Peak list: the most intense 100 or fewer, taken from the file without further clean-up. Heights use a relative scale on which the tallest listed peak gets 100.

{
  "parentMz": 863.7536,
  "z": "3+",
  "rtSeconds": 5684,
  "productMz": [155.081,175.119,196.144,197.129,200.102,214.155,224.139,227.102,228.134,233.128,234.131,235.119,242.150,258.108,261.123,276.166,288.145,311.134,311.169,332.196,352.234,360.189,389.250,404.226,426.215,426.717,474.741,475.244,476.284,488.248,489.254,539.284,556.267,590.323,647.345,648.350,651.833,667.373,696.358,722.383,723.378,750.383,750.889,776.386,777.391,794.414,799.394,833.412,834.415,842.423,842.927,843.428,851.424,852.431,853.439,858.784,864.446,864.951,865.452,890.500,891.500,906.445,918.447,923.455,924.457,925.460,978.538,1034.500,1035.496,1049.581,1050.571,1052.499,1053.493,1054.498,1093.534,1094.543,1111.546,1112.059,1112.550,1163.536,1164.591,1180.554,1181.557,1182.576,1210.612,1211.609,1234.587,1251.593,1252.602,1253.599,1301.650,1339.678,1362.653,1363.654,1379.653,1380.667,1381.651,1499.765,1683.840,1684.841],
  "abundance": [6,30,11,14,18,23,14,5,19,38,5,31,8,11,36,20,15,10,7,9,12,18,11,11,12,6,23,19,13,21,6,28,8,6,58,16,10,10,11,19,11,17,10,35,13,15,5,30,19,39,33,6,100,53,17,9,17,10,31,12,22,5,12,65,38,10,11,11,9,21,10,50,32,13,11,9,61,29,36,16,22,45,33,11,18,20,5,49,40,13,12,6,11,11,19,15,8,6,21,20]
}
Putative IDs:
  HPATTTLEPYVQAQEFEGNSLTR (confidence 99%)
PTMs: none | Theoretical neutral mass: 2588.2507 Da | Explained intensity: 68% | Cleavages seen: 17 of 22 | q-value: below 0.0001 | Protein: Hydrolase, alpha/beta fold family (SPO1414, Q5LTK0) | Protein positions: 183-205 | Taxon: Ruegeria pomeroyi | Precursor neutral mass: 2588.239 Da
Peak assignments: {"175.12": "y(1)", "200.10": "int QA", "227.10": "int EP", "228.13": "int VQ", "233.13": "int PY-CO", "234.13": "int PY-CO+i", "235.12": "b(2)", "258.11": "int QE", "261.12": "int PY", "276.17": "y(2)", "288.15": "b(3)-H2O", "360.19": "int PYV", "389.25": "y(3)", "426.22": "b(8)(2+)", "426.72": "b(8)(2+)+i", "474.74": "b(9)(2+)", "475.24": "b(9)(2+)+i", "476.28": "y(4)", "488.25": "int PYVQ", "489.25": "int PYVQ+i", "556.27": "b(10)(2+)", "590.32": "y(5)", "647.35": "y(6)", "648.35": "y(6)+i", "696.36": "b(13)-H2O(2+)", "722.38": "b(7)", "776.39": "y(7)", "777.39": "y(7)+i", "833.41": "b(8)-H2O", "834.42": "b(8)-H2O+i", "851.42": "b(8)", "852.43": "b(8)+i", "853.44": "b(8)+2i", "923.46": "y(8)", "924.46": "y(8)+i", "925.46": "y(8)+2i", "1034.50": "y(9)-H2O", "1035.50": "y(9)-H2O+i", "1052.50": "y(9)", "1053.49": "y(9)+i", "1054.50": "y(9)+2i", "1093.53": "b(10)-H2O", "1094.54": "b(10)-H2O+i", "1111.55": "b(10)", "1112.55": "b(10)+i", "1163.54": "y(10)-NH3", "1180.55": "y(10)", "1181.56": "y(10)+i", "1210.61": "b(11)", "1211.61": "b(11)+i", "1251.59": "y(11)", "1252.60": "y(11)+i", "1253.60": "y(11)+2i", "1379.65": "y(12)", "1380.67": "y(12)+i"}
Probable second peptide in the scan: QLKPGGVLDPSPTHDAIANYIGATR/3 at m/z 864.46, with b(2) 242.15, y(4) 404.23, y(7) 794.41, y(8) 865.45, y(9) 978.54, y(11) 1164.59, y(12) 1301.65, y(14) 1499.77, y(16) 1683.84

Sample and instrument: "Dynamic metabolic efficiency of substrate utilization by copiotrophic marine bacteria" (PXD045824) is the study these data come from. Species in the dataset: Alteromonas macleodii and Ruegeria pomeroyi DSS-3. Sample details: strain: DSS-3; material: cells; medium: acetate. Protein cleavage by trypsin. Mass spectrometer: Orbitrap Fusion.